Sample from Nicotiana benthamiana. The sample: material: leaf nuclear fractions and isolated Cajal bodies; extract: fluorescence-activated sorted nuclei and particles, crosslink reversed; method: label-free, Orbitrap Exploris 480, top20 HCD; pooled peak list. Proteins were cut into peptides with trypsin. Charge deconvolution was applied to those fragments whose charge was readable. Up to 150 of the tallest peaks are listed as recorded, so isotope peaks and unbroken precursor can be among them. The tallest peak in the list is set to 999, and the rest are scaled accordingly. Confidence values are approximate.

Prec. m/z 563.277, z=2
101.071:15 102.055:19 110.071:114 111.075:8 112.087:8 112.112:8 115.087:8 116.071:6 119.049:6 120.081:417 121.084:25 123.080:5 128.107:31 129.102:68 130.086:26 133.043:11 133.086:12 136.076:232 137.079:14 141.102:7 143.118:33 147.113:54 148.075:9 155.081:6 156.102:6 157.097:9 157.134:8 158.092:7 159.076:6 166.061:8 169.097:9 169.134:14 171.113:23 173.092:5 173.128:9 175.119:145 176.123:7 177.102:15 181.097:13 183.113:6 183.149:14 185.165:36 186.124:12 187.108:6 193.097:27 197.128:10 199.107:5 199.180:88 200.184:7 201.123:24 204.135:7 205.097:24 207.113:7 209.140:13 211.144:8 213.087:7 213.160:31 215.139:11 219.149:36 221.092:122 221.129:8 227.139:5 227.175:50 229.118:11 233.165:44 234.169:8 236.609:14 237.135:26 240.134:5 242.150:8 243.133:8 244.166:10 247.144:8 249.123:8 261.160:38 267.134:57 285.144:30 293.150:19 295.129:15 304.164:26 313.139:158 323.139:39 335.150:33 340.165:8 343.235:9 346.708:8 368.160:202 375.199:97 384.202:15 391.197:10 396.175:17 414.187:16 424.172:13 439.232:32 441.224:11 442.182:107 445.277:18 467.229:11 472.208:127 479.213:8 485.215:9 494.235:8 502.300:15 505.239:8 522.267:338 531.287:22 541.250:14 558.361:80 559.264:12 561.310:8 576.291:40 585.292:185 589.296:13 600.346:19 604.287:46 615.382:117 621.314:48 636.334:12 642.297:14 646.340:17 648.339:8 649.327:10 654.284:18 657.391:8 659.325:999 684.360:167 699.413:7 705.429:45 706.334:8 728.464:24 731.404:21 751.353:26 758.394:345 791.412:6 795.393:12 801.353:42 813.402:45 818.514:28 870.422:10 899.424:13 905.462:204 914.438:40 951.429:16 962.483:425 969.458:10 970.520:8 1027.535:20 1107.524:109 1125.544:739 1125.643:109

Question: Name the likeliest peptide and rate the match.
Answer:
1. YGFVHFAER, probability 99%

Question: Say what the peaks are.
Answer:
- y1 +R, 175.119
- y2 +E, 304.164
- y3 +A, 375.199
- y4 +F, 522.267
- y5 +H, 659.325
- y6 +V, 758.394
- y7 +F, 905.462
- y8 +G, 962.483
- b2 +YG, 221.092
- b3 +F, 368.160
- b4 +V, 467.229
- b5 +H, 604.287
- b6 +F, 751.353
- b8 +AE, 951.429
- y1-NH3, 158.092
- y4-NH3, 505.239
- y5-NH3, 642.297
- a2, 193.097
- a3, 340.165
- a4, 439.232
- a5, 576.291
- precursor, 1125.544
- internal-GF-CO, 177.102
- internal-GF, 205.097
- internal-VH-CO, 209.140
- internal-FV-CO, 219.149
- internal-VH, 237.135
- internal-FV, 247.144
- internal-FVH, 384.202
- internal-GFVH, 441.224
- internal-HFAE, 485.215
- Imm-E, 102.055
- Imm-H, 110.071
- Imm-R-NH3, 112.087
- Imm-F, 120.081
- Imm-Y, 136.076
- Imm-H isotope, 111.075
- Imm-F isotope, 121.084
- Imm-Y isotope, 137.079
- y1 isotope, 176.123